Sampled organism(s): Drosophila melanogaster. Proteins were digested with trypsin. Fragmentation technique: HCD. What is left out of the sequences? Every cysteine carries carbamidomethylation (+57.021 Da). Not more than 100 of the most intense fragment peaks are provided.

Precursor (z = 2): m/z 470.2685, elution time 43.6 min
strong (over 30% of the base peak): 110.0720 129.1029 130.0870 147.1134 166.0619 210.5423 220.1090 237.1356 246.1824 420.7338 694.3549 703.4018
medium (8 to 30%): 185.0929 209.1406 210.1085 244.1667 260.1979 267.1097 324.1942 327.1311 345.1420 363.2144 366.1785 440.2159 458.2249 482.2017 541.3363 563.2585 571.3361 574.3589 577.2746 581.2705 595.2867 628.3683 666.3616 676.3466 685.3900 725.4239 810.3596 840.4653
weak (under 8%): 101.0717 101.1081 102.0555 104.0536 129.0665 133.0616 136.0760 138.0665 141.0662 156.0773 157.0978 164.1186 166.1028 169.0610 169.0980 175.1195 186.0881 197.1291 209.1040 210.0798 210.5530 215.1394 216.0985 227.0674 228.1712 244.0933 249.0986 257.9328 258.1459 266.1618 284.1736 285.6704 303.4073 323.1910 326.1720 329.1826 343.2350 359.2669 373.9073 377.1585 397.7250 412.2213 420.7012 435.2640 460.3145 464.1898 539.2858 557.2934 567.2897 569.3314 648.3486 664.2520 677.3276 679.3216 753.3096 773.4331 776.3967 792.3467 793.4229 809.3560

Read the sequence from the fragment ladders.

With m/z 470.2685 and charge 2+, the precursor has a neutral mass of 938.522 Da.

The y series is read from the C-terminus and starts from water plus a proton (19.018):
y1 147.1134: +128.0956 = K
y2 246.1824: +99.0690 = V
y3 359.2669: +113.0845 = L/I
y4 460.3145: +101.0476 = T
y5 574.3589: +114.0444 = N
y6 703.4018: +129.0429 = E
y7 840.4653: +137.0635 = H
Last y ion to MH+: 99.06 = V

b series, read from the N-terminus, beginning at a proton (1.007):
b2 237.1356: +236.1283 = a gap (could be H + V, in either order)
b3 366.1785: +129.0429 = E
b5 581.2705: +215.0920 = a gap (could be N + T, or Q + S, in either order)
b6 694.3549: +113.0844 = L/I
b7 793.4229: +99.0680 = V
Spacing between the final b ion and MH+ minus water: 128.10 = K

Answer: the peptide is VHENTLVK, with calculated mass 938.519 Da. The steps do not tell L from I, so the letters chosen there are not shown by the ladders.

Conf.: 99%
Annotated peaks: 147.11: y1 | 246.18: y2 | 359.27: y3 | 460.31: y4 | 574.36: y5 | 703.40: y6 | 840.47: y7 | 420.73: y7++ | 237.14: b2 | 366.18: b3 | 581.27: b5 | 694.35: b6 | 793.42: b7 | 129.10: y1-H2O | 130.09: y1-NH3 | 228.17: y2-H2O | 685.39: y6-H2O | 412.22: y7-NH3++ | 563.26: b5-H2O | 676.35: b6-H2O | 677.33: b6-NH3 | 776.40: b7-NH3 | 209.14: a2 | 666.36: a6 | 197.13: internal-TL-H2O | 215.14: internal-TL | 216.10: internal-NT | 244.09: internal-EN | 249.10: internal-HE-H2O | 267.11: internal-HE | 327.13: internal-ENT-H2O | 329.18: internal-NTL | 345.14: internal-ENT | 458.22: internal-ENTL | 482.20: internal-HENT | 101.11: K immonium | 102.06: E immonium | 110.07: H immonium